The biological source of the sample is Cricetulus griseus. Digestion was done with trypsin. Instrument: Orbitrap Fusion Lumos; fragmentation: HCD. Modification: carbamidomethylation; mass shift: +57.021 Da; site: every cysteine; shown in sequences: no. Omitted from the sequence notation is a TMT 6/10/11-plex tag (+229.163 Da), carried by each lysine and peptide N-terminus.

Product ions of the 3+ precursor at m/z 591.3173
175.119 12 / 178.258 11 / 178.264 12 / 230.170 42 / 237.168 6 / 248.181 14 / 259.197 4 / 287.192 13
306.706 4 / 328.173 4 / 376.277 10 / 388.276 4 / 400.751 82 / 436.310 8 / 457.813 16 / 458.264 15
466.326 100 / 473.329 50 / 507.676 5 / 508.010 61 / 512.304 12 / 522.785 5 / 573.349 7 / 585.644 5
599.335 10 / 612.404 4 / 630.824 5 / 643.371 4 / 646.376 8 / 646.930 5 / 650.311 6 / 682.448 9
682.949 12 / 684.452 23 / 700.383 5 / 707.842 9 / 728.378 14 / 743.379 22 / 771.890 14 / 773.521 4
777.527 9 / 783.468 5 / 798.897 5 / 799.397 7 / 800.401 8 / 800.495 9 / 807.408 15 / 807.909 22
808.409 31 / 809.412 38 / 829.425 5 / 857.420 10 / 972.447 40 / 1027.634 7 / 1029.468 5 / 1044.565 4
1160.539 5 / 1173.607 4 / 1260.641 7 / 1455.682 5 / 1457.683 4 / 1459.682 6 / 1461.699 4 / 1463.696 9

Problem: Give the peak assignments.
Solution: 376.277 (y1 +K) | 473.329 (y2 +P) | 237.168 (y2++) | 800.495 (y5 +GNR) | 400.751 (y5++) | 458.264 (y6++ +D) | 1044.565 (y7 +E) | 522.785 (y7++) | 1173.607 (y8 +E) | 1260.641 (y9 +S) | 630.824 (y9++) | 743.379 (y11++ +PQ) | 287.192 (b1 +G) | 512.304 (b3 +PQ) | 599.335 (b4 +S) | 728.378 (b5 +E) | 857.420 (b6 +E) | 972.447 (b7 +D) | 1029.468 (b8 +G) | 650.311 (b10++ +NR) | 612.404 (y3-NH3) | 306.706 (y3-NH3++) | 783.468 (y5-NH3) | 259.197 (a1) | 700.383 (a5) | 829.425 (a6) | 585.644 (precursor-NH3+++) | 328.173 (internal-GNR) | 230.170 (cleaved tag)

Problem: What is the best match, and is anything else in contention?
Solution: GPQSEEDGNRPK, probability 99%

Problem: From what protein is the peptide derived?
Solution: Corrinoid adenosyltransferase MMAB (Mmab, A0A9J7FZ58), residues 30 to 41.

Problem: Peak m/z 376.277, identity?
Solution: At m/z 376.277: y1, corresponding to the last residue (K), charge 1+.

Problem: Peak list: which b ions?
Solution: b1, b3, b4, b5, b6, b7, b8 and b10.

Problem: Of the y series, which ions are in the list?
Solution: y1, y2, y5, y6, y7, y8, y9 and y11.